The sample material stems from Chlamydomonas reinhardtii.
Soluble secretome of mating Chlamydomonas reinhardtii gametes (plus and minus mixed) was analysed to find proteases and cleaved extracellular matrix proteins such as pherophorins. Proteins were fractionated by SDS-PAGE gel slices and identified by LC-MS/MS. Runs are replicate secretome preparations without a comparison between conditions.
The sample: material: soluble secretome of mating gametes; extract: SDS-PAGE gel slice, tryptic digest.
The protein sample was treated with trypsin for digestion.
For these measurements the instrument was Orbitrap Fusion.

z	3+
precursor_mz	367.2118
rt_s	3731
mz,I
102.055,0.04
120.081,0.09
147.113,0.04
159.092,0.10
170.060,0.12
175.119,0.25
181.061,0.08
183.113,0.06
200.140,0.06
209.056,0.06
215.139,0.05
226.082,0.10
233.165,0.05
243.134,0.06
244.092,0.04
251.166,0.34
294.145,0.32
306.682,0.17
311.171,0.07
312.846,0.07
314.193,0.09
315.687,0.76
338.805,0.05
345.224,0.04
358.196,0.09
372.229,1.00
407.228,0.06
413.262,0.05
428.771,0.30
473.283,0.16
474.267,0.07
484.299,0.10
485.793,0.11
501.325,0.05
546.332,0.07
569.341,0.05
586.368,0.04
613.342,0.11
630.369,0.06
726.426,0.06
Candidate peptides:
1. ENILEAVRR (99%)
Modified residues: none | Elemental formula: C46H82N16O15 | Error: -0.9 ppm | Share of listed intensity explained: 68% | Cleavages seen: 6 of 8 | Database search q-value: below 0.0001 | Protein: Aminotransferase class I/classII large domain-containing protein (CHLRE_17g734200v5, A8IW39) | Protein's organism: Chlamydomonas reinhardtii | Observed mass: 1098.614 Da | Residues the ladder does not order: A6-R8
Ion assignments: y1 +R = 175.119, y4 +AVR = 501.325, y4++ = 251.166, y5 +E = 630.369, y5++ = 315.687, y6++ +L = 372.229, y7++ +I = 428.771, y8++ +N = 485.793, b2 +EN = 244.092, y2-NH3 = 314.193, y3-NH3 = 413.262, y4-NH3 = 484.299, y5-NH3 = 613.342, y5-H2O++ = 306.682, y6-NH3 = 726.426, b2-H2O = 226.082, a1 = 102.055, internal LE-CO = 215.139, internal LE = 243.134